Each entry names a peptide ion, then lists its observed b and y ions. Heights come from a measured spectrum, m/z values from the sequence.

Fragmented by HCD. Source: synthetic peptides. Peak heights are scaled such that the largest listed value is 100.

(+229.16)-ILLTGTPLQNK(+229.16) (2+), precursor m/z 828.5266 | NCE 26
343.254 2 b1
376.276 1 y1
414.761 1 y5++
456.338 2 b2
490.319 1 y2
569.422 2 b3
600.861 1 y9++
618.377 1 y3
657.403 1 y10++
670.470 1 b4
727.492 1 b5
731.461 1 y4
828.514 100 y5
929.562 1 y6
986.583 1 y7
1038.676 1 b8
1087.631 2 y8
1166.735 1 b9
1200.715 1 y9
1280.778 1 b10
1313.799 1 y10

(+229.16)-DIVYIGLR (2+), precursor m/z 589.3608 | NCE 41
175.119 75 y1
288.203 4 y2
345.197 61 b1
458.281 53 b2
557.350 100 b3
621.372 15 y5
720.413 92 b4
833.524 71 y7
890.518 27 b6

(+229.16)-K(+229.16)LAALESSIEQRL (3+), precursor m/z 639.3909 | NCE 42
132.102 3 y1
288.203 7 y2
294.218 43 b1++
350.760 54 b2++
386.278 100 b3++
416.262 45 y3
421.797 81 b4++
478.339 38 b5++
542.860 51 b6++
545.304 12 y4
586.376 37 b7++
587.428 14 b1
629.892 24 b8++
658.388 5 y5
700.512 5 b2
745.420 7 y6
750.956 4 b10++
771.549 10 b3
814.985 2 b11++
832.452 20 y7
842.586 9 b4
955.670 3 b5
961.495 17 y8
1074.579 7 y9
1084.713 3 b6
1145.616 6 y10
1171.745 2 b7
1216.653 13 y11
1258.777 3 b8
1329.737 6 y12

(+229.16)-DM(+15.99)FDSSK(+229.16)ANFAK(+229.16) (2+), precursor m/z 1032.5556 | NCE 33
345.197 31 b1
376.276 76 y1
447.313 22 y2
492.233 5 b2
568.863 12 y6++
594.381 18 y3
612.379 13 y7++
655.895 100 y8++
708.424 19 y4
713.409 7 y9++
735.869 6 b9++
754.328 27 b4
779.461 19 y5
786.943 10 y10++
809.403 4 b10++
844.921 13 b11++
860.461 32 y11++
1136.719 7 y6
1223.751 4 y7
1310.783 41 y8
1425.810 6 y9
1572.879 5 y10

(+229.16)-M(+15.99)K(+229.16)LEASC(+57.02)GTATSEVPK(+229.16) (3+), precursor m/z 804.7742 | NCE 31
237.168 3 y2++
376.276 8 y1
377.206 1 b1
424.277 1 b3++
473.328 100 y2
488.799 7 b4++
524.317 5 b5++
567.833 4 b6++
572.397 17 y3
647.849 4 b7++
676.359 6 b8++
701.440 11 y4
726.883 17 b9++
762.402 21 b10++
788.472 22 y5
812.926 16 b11++
856.442 7 b12++
889.519 28 y6
920.963 24 b13++
960.556 11 y7
970.497 21 b14++
976.590 1 b4
1018.559 3 y15++
1047.627 2 b5
1061.604 3 y8
1118.625 5 y9
1134.659 2 b6
1278.656 2 y10
1351.711 1 b8
1365.688 2 y11
1436.725 3 y12
1452.759 1 b9

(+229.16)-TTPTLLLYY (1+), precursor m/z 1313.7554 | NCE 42
331.218 88 b1
345.145 2 y2
432.266 96 b2
529.318 2 b3
630.366 100 b4
743.450 54 b5
856.534 14 b6
969.618 2 b7

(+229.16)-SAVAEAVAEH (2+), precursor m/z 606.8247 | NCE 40
156.077 100 y1
285.119 8 y2
317.202 7 b1
356.156 6 y3
388.239 21 b2
455.225 1 y4
487.308 29 b3
558.345 24 b4
687.387 57 b5
758.425 53 b6
857.493 14 b7
928.530 5 b8
1057.573 1 b9

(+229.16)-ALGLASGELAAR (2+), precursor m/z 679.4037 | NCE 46
175.119 100 y1
246.156 13 y2
301.207 92 b1
317.193 12 y3
414.291 33 b2
430.277 32 y4
471.313 75 b3
559.320 3 y5
584.397 62 b4
616.341 8 y6
655.434 36 b5
703.373 8 y7
742.466 16 b6
774.410 12 y8
799.488 24 b7
887.495 4 y9
928.530 37 b8
944.516 13 y10
1041.614 3 b9
1057.600 7 y11

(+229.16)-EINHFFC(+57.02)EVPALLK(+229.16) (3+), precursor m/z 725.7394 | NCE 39
359.213 7 b1
362.203 100 b4++
376.276 48 y1
385.771 3 y5++
435.737 59 b5++
472.297 9 b2
489.360 37 y2
509.271 30 b6++
586.340 63 b3
589.287 17 b7++
602.444 20 y3
653.808 21 b8++
673.481 14 y4
703.342 4 b9++
723.399 48 b4
770.534 74 y5
869.602 5 y6
870.467 14 b5
998.645 2 y7
1017.536 7 b6
1158.675 2 y8
1306.609 5 b8

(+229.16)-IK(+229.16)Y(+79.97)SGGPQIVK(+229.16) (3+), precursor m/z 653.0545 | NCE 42
343.254 32 b1
350.760 11 b2++
376.276 100 y1
407.273 3 y5++
472.275 6 b3++
475.344 93 y2
515.791 11 b4++
544.301 19 b5++
572.812 39 b6++
588.428 47 y3
621.338 7 b7++
685.368 62 b8++
700.512 7 b2
716.487 13 y4
741.910 10 b9++
807.955 6 y10++
813.540 18 y5
870.561 9 y6
927.582 10 y7
1014.615 10 y8
1030.574 4 b4
1087.595 3 b5
1144.617 7 b6

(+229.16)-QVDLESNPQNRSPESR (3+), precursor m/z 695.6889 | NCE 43
175.119 48 y1
244.627 1 y4++
262.151 75 y2
358.229 57 b1
366.193 2 y6++
391.194 3 y3
423.215 3 y7++
457.297 23 b2
488.246 29 y4
535.771 19 y9++
572.324 100 b3
575.278 32 y5
592.792 3 y10++
636.308 20 y11++
685.408 36 b4
700.829 3 y12++
731.379 1 y6
755.894 3 b11++
757.371 33 y13++
799.410 2 b12++
814.451 27 b5
814.885 6 y14++
864.419 8 y15++
901.483 13 b6
912.458 6 b14++
955.974 6 b15++
1015.526 11 b7
1070.534 3 y9

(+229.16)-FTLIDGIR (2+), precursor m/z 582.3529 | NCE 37
175.119 30 y1
288.203 1 y2
345.224 100 y3
377.239 12 b1
460.251 3 y4
478.286 15 b2
573.336 10 y5
591.370 25 b3
686.420 4 y6
704.454 11 b4
787.467 11 y7
819.481 47 b5
876.503 24 b6
989.587 6 b7

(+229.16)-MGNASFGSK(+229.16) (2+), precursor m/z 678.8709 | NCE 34
361.211 95 b1
376.276 66 y1
418.232 40 b2
463.308 36 y2
520.329 100 y3
532.275 84 b3
603.312 64 b4
667.398 62 y4
690.344 69 b5
754.430 83 y5
825.467 41 y6
837.413 32 b6
894.434 22 b7
939.510 18 y7
981.466 19 b8
996.531 80 y8

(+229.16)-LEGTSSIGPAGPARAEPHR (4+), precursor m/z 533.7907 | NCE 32
175.119 59 y1
343.254 17 b1
386.876 9 y11+++
409.231 33 y3
467.254 5 y8++
472.297 17 b2
495.765 32 y9++
529.318 23 b3
531.284 42 y10++
579.810 67 y11++
608.321 100 y12++
609.310 28 y5
630.366 23 b4
653.348 5 b18+++
664.863 10 y13++
708.379 7 y14++
717.398 24 b5
804.430 53 b6
917.514 6 b7
974.536 7 b8